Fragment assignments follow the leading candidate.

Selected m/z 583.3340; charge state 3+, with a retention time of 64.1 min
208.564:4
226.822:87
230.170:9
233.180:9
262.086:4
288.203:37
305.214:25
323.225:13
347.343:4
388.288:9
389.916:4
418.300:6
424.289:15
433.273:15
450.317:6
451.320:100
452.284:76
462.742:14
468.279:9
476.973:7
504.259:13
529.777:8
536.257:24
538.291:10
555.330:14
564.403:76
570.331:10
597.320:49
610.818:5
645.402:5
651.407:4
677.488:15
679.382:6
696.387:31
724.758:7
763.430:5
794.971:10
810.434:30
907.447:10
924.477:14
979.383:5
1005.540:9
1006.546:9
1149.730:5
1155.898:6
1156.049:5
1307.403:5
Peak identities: 305.21 -> intact tag | 451.32 -> y1+ | 468.28 -> b1+ | 564.40 -> y2+ | 597.32 -> b2+ | 677.49 -> y3+ | 696.39 -> b3+ | 810.43 -> b4+ | 907.45 -> b5-NH3+ | 924.48 -> b5+
Top candidate: (tmtpro)-YEVNNM(ox)LLK(tmtpro)
Probability: 99%
Modifications: a TMTpro tag on the N-terminus, oxidation on M6 and a TMTpro tag on K9; Formula: C66[13C]14H132N14[15N]4O22S; Precursor error: -1.9 ppm; Measured neutral mass: 1746.980 Da

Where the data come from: The proteins underwent trypsin digestion. Acquisition instrument: Orbitrap Fusion Lumos.